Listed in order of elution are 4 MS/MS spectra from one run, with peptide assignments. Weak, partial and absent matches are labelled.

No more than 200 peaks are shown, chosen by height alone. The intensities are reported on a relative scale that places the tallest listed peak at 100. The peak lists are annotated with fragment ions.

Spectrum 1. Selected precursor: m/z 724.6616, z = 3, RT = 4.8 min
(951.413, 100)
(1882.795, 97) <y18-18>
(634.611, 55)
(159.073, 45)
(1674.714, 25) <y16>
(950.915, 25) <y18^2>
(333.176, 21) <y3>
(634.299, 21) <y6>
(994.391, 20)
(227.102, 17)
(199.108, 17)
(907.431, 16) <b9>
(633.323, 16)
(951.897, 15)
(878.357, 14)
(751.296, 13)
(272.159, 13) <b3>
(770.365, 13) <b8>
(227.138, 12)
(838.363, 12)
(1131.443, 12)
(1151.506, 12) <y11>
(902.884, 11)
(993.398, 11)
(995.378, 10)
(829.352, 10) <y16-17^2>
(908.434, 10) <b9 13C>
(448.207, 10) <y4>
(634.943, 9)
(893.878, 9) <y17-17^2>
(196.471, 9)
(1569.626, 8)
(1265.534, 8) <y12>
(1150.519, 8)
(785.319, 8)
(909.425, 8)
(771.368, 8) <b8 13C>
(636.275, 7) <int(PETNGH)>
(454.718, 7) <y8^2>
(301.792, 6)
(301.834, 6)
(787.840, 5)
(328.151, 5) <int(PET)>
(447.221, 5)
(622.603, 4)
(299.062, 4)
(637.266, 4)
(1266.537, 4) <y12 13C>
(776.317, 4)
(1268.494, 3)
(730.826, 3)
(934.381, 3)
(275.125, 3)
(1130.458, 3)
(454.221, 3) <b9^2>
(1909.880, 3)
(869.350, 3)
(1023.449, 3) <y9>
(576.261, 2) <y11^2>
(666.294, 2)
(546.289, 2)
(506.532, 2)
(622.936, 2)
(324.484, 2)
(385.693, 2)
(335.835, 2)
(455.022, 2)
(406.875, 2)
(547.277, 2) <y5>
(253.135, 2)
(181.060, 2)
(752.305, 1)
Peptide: SALPETNGHNGADHHSVN(+0.98)GEK
Conf.: unlikely, 35%
Not ruled out: SALPETNGHN(+0.98)GADHHSVNGEK [unlikely, 10%]
Localization is not certain.

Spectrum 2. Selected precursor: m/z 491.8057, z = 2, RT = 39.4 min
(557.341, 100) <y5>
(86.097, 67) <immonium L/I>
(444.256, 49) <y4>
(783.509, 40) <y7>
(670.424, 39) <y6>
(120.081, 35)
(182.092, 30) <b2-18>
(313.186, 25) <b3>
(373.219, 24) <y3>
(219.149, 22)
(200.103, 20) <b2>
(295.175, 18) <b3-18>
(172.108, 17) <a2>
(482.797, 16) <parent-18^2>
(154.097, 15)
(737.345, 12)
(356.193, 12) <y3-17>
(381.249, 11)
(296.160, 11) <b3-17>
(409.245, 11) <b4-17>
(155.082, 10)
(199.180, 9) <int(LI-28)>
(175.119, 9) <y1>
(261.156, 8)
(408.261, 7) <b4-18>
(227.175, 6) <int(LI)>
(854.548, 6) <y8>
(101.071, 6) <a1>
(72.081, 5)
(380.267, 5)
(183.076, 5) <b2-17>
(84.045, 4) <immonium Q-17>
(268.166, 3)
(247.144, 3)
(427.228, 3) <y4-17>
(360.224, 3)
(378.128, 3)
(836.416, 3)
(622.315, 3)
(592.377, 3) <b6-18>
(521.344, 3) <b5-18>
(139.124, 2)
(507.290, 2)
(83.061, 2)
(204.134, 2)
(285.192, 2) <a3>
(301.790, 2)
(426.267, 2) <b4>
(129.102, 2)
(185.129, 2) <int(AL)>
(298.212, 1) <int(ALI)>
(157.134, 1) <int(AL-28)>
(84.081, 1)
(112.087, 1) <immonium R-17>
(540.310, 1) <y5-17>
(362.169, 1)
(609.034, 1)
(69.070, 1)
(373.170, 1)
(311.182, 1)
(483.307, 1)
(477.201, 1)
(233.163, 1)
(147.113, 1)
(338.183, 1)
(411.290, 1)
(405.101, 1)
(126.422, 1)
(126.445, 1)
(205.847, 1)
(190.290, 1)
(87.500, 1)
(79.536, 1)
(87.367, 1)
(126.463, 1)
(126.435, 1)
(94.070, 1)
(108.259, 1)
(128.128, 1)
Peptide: QALILAPTR
Conf.: confident, 99%
Monoisotopic mass: 981.5971 Da; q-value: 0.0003; Source protein: ATP-dependent RNA helicase eIF4A (SMACR_00367, A0A8S8ZRD4)

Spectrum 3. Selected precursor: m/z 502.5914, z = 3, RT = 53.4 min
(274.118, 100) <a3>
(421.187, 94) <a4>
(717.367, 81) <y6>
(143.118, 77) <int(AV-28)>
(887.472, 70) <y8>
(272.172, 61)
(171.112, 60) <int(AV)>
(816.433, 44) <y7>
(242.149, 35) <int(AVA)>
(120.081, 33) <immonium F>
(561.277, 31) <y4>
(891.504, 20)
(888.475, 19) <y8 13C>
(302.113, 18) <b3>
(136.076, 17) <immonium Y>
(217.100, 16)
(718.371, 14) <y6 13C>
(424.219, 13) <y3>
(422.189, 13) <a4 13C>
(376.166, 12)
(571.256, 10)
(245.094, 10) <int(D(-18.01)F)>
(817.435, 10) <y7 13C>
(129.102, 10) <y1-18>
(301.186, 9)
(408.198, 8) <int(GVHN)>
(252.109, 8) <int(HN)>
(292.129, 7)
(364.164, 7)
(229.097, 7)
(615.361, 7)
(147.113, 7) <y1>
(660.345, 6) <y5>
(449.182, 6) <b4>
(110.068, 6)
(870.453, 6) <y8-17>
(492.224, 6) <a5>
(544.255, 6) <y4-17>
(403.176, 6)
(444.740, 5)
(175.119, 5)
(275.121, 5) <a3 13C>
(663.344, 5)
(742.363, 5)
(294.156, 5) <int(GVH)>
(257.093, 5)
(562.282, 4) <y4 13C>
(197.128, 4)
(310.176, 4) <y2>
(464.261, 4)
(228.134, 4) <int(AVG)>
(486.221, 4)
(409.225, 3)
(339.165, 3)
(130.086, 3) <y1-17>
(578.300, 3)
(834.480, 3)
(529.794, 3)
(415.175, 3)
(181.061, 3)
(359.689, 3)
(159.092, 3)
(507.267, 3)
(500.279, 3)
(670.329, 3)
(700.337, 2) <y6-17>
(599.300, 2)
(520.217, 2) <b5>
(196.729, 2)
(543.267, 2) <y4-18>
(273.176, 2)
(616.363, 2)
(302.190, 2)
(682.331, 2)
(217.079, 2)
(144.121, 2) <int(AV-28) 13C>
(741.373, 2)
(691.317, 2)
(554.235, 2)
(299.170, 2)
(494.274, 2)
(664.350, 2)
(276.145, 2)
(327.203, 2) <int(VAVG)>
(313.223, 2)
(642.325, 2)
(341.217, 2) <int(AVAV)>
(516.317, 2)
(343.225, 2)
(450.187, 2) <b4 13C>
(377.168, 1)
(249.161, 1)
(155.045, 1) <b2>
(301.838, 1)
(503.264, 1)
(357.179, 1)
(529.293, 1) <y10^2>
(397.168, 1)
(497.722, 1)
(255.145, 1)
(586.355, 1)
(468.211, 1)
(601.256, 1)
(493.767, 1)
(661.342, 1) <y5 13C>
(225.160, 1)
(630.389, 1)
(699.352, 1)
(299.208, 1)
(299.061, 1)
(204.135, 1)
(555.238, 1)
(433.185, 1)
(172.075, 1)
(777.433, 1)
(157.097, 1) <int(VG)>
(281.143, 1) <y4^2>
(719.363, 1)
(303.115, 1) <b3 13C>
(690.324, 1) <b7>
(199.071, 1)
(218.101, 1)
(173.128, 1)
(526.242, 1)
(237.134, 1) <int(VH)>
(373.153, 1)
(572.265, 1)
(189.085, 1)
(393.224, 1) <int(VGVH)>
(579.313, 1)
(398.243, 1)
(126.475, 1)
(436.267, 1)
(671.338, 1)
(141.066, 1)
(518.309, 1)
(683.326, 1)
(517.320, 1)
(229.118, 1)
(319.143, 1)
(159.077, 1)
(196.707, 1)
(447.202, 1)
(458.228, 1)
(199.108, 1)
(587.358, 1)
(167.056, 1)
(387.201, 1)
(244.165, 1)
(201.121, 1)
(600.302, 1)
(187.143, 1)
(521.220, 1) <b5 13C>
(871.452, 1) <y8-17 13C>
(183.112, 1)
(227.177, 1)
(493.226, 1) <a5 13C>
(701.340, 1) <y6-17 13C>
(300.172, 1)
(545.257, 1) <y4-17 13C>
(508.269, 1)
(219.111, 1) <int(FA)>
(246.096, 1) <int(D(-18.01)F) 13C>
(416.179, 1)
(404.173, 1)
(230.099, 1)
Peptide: GD(-18.01)FFAVAVGVHNYK
Conf.: probable, 85%
Monoisotopic mass: 1504.7463 Da; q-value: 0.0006; Source protein: Fruit body lectin homologue (tap1, Q50IV4)

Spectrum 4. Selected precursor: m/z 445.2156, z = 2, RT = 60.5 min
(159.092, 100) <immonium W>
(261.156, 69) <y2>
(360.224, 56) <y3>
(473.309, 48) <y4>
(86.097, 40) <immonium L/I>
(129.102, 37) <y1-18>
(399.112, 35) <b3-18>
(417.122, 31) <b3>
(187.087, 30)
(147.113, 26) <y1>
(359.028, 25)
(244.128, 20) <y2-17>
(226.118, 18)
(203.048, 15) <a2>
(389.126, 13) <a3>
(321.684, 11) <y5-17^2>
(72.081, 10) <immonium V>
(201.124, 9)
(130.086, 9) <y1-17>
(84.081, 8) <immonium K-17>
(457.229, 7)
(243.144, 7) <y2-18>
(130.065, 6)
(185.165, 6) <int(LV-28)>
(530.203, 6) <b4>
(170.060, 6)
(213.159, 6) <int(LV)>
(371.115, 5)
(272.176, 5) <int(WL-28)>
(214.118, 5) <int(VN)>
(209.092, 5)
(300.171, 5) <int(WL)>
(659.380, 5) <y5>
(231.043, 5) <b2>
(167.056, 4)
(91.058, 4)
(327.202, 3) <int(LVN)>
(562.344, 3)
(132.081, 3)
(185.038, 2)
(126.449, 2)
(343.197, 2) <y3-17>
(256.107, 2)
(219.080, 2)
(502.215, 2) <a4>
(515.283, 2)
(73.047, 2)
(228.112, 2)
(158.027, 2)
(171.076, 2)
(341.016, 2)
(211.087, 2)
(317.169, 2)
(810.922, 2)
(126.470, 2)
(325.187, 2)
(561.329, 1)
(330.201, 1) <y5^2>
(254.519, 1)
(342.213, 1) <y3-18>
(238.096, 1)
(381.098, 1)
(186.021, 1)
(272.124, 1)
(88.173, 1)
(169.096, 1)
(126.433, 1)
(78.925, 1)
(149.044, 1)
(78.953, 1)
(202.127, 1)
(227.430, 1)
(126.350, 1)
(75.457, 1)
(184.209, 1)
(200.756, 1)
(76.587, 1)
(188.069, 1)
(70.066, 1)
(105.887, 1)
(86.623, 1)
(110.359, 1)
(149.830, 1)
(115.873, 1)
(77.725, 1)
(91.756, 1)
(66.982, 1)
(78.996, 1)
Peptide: C(+39.99)SWLVNK
Conf.: likely, 75%

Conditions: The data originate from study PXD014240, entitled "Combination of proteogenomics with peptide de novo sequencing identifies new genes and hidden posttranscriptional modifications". Organism(s): Sordaria macrospora. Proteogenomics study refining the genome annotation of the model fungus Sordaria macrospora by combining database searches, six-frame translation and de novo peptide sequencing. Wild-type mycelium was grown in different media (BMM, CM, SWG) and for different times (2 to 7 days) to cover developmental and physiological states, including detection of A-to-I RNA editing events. Sample details: strain: R19027 (wild type); genotype: wild type; genome: PRJNA391581; material: mycelium; time: 7 days; medium: BMM liquid medium; method: trypsin digestion, pH 8. The protease here was trypsin.